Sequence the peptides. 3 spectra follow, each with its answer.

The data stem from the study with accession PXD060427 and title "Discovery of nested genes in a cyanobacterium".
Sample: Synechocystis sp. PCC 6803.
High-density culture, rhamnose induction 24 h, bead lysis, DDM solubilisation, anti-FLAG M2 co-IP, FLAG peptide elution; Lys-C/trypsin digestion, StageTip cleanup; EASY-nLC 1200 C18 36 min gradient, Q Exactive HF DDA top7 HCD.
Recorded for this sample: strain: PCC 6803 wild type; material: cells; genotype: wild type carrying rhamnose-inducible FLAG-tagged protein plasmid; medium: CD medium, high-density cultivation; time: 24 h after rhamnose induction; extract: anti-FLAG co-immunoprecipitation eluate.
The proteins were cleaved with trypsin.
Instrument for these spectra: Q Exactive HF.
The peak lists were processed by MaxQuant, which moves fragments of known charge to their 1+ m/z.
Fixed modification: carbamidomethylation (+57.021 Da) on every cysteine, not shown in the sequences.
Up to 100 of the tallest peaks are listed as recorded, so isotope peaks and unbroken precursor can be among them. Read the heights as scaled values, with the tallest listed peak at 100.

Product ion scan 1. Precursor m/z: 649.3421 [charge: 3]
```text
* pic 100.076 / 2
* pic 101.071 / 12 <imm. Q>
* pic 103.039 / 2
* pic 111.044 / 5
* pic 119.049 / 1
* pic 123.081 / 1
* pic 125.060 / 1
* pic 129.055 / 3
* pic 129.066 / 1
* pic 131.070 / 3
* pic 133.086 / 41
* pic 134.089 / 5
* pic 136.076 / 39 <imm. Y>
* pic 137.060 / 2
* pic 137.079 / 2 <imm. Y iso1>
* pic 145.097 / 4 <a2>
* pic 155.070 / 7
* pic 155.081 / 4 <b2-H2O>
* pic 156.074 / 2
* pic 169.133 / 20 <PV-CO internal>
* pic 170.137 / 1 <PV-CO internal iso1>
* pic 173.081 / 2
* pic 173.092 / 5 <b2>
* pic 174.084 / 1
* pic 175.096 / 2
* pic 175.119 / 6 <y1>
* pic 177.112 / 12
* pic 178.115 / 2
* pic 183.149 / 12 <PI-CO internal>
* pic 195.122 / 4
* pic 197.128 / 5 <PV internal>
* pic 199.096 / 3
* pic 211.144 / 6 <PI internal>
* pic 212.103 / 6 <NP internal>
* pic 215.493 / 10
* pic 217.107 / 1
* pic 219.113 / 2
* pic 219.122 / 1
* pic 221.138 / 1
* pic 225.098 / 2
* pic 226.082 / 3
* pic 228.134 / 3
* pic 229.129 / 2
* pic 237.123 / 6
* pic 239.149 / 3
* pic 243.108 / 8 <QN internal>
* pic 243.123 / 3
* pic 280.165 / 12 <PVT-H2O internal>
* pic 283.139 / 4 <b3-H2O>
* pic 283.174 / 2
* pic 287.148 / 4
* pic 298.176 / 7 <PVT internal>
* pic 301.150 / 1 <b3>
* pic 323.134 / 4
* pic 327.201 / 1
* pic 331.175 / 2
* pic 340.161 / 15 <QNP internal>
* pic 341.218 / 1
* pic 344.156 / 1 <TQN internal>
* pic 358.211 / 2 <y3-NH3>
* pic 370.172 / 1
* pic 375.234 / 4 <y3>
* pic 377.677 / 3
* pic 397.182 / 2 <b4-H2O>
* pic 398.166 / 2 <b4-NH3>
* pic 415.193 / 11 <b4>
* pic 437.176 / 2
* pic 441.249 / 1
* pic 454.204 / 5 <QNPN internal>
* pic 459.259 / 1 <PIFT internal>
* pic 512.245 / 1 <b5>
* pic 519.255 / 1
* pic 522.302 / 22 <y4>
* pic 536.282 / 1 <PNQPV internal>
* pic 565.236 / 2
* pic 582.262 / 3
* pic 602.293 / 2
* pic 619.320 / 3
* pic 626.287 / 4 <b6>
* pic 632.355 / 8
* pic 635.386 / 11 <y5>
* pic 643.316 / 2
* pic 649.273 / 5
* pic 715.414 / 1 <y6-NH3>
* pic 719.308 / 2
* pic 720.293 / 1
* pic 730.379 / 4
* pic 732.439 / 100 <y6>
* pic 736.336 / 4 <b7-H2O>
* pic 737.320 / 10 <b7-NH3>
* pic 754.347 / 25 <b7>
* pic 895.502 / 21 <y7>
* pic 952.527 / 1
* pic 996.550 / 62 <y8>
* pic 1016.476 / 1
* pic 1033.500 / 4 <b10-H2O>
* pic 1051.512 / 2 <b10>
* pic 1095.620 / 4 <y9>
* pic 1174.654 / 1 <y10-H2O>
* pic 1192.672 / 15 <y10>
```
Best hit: ATQNPNQPVTYPIFTVR
Confidence in the match: 99%
PTMs: none | Bond coverage: 14 of 16 | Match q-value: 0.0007 | Source protein: Cytochrome b559 subunit beta (psbF, P09191) | Position in protein: 2-18 | Order not fixed by the main ion series: A1-T2, T15-V16

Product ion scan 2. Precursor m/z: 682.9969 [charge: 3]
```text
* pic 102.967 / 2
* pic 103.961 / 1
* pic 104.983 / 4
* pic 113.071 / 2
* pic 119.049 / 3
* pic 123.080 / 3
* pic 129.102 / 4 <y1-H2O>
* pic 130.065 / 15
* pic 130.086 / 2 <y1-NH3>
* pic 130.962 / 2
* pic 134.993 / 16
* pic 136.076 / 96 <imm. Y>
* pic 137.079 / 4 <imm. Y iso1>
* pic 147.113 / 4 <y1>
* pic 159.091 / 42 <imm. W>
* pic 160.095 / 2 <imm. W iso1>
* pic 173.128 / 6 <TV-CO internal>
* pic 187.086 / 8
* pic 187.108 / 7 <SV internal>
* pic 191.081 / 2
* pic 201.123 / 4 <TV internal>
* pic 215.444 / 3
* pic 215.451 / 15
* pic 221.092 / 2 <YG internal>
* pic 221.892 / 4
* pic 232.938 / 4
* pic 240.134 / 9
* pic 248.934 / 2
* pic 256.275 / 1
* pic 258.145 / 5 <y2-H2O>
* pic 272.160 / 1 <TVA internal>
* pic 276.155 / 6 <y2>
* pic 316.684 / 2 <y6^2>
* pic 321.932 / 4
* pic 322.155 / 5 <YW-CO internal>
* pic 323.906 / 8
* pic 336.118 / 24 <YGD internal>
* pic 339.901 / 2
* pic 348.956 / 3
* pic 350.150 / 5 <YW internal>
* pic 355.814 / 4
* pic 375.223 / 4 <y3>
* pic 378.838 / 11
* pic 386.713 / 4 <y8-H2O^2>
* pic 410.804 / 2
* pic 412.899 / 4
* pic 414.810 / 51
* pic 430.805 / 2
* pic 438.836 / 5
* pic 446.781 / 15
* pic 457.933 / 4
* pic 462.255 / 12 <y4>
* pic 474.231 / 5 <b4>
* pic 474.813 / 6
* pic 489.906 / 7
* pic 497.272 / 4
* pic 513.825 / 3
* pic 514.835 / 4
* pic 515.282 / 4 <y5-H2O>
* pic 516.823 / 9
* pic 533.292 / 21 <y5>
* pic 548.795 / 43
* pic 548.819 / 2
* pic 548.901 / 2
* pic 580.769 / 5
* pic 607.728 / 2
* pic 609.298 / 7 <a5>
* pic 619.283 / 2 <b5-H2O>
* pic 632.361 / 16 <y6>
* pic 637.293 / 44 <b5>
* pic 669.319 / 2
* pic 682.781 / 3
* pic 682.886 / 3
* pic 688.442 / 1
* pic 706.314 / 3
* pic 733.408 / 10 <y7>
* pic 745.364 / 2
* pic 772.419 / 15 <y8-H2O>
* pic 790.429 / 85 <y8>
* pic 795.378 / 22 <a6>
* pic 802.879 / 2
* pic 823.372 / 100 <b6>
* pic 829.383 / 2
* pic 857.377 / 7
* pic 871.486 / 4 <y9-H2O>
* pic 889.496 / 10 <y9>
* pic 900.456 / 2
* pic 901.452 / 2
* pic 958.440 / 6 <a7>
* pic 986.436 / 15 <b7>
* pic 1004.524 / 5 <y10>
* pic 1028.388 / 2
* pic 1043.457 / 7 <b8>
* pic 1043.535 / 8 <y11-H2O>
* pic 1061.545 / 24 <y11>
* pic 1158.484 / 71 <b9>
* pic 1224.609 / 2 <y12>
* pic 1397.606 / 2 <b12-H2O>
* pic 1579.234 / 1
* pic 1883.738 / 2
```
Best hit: RTESYWYGDVGTVASVEK
Confidence in the match: 99%
PTMs: none | Bond coverage: 14 of 17 | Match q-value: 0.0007 | Source protein: Photosystem I reaction center subunit IV (psaE, P12975) | Position in protein: 13-30 | Order not fixed by the main ion series: R1-S4

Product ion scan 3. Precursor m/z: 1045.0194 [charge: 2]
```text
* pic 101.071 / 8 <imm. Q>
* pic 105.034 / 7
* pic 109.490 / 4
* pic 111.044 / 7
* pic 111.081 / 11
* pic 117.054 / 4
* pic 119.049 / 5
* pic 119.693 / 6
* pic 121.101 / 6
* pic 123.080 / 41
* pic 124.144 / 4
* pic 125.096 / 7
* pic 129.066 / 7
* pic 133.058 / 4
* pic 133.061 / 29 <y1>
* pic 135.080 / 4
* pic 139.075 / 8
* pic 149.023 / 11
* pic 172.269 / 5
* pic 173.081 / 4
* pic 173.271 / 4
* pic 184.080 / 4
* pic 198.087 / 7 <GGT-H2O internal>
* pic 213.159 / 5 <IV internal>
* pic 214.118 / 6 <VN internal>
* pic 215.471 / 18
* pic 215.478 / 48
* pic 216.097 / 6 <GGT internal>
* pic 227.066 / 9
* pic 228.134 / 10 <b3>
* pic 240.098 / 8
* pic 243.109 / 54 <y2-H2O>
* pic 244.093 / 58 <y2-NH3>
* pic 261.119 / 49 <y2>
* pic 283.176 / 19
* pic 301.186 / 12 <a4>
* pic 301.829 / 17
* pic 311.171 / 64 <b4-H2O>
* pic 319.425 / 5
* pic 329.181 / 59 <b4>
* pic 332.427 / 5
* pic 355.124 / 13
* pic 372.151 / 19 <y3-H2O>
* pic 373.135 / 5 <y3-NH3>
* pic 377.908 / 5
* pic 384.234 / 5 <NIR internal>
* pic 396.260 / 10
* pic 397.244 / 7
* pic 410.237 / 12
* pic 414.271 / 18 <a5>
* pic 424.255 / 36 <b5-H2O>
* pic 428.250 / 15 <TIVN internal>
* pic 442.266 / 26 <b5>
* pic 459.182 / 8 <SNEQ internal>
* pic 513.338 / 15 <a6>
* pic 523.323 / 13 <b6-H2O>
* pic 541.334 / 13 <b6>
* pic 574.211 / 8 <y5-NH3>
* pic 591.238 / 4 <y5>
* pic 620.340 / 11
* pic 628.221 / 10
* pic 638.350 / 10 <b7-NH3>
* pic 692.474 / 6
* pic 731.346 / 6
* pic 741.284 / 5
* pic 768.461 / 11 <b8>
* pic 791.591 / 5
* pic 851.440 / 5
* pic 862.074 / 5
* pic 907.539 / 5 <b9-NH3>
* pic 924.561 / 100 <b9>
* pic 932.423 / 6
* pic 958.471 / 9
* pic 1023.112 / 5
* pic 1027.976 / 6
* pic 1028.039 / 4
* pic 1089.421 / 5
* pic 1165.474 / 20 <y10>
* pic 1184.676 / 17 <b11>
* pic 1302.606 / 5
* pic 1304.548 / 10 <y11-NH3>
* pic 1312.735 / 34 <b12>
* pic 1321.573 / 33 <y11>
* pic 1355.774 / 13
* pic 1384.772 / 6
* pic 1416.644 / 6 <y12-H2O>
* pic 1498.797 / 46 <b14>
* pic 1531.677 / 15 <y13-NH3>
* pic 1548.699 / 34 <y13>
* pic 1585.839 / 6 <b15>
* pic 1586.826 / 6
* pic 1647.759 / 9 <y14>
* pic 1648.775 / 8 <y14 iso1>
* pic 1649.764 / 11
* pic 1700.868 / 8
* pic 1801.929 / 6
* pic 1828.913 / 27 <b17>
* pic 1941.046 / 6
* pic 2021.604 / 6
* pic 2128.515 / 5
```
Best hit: LGGTIVNIRPYQADSNEQN
Confidence in the match: 99%
PTMs: none | Bond coverage: 12 of 18 | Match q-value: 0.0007 | Source protein: Phycobilisome 8.9 kDa linker polypeptide, phycocyanin-associated, rod (cpcD, P73202) | Position in protein: 65-83 | Order not fixed by the main ion series: L1-G3, N7-I8, P10-Y11, A13-D14, N16-E17